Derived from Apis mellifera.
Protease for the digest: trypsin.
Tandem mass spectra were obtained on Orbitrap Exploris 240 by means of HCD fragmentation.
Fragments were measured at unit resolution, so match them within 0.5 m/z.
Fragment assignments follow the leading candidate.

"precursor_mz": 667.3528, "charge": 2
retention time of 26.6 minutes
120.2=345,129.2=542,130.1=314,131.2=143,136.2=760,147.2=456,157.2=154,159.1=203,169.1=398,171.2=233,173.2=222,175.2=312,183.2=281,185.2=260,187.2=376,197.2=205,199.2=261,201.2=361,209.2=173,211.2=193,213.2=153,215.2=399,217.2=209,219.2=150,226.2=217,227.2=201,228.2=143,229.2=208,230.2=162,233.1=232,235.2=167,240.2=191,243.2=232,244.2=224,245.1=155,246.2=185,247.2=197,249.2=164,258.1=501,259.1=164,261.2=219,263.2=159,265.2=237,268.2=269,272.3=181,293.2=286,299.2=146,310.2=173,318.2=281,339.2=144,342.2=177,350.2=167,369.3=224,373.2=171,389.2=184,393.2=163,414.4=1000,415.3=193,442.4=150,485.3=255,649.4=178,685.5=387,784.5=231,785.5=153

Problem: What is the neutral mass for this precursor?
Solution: Mass (neutral) 1332.691 Da, computed as (m/z − 1.00728) × 2.

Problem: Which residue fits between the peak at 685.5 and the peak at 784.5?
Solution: Delta = 99.0; match: valine (V) (residue mass 99.1).

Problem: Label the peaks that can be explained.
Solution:
b2 129.2
imm Y 136.2
y1 147.2
b3-H2O 240.2
y2 246.2
b3 258.1
y4 414.4
y4 M+1 415.3
y5 485.3
b6 649.4
y7 685.5
y8 784.5

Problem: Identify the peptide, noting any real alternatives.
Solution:
1. AGEYEVSLAPAVK - 99%

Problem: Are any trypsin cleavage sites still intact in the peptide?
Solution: Count: 0.

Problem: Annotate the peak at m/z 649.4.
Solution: The ion b6 gives the peak at m/z 649.4; it corresponds to the first 6 residues (AGEYEV), charge 1+.